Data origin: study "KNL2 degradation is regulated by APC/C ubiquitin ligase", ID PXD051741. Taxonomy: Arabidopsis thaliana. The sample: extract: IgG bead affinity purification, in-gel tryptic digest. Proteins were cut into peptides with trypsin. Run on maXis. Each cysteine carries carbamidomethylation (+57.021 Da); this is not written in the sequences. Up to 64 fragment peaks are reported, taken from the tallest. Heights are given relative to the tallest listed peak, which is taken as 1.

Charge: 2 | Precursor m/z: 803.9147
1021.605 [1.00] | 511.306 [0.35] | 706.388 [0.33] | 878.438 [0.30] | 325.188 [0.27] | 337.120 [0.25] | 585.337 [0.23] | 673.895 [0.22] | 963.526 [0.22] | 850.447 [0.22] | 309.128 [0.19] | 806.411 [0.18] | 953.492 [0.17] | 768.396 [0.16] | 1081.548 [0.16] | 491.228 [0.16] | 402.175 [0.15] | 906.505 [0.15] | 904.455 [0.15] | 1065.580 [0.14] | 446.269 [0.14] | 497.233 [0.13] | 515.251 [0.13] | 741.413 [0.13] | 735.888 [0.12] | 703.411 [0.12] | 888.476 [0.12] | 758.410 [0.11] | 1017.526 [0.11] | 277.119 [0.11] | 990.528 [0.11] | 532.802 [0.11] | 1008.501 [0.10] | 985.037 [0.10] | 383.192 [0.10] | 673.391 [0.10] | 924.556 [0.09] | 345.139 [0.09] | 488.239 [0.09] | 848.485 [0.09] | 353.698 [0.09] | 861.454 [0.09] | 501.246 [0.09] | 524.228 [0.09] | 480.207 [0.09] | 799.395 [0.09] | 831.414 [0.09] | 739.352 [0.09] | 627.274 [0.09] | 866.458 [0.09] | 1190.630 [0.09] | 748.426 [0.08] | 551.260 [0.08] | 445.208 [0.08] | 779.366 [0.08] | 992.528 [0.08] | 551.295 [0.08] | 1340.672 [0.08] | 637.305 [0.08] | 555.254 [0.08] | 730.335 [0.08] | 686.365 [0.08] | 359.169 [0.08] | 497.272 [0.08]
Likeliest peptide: APVDNFIM[Oxidation]GLASSIR (confidence 0.90)
Formula: C70H115N19O22S
Theoretical neutral mass: 1605.8185 Da
Ions assigned:
ion	m/z
y7+	703.411
y8+	850.447
y9+	963.526
y14++	768.396
b4+	383.192
b5+	497.233
b5-NH3+	480.207
b6-NH3+	627.274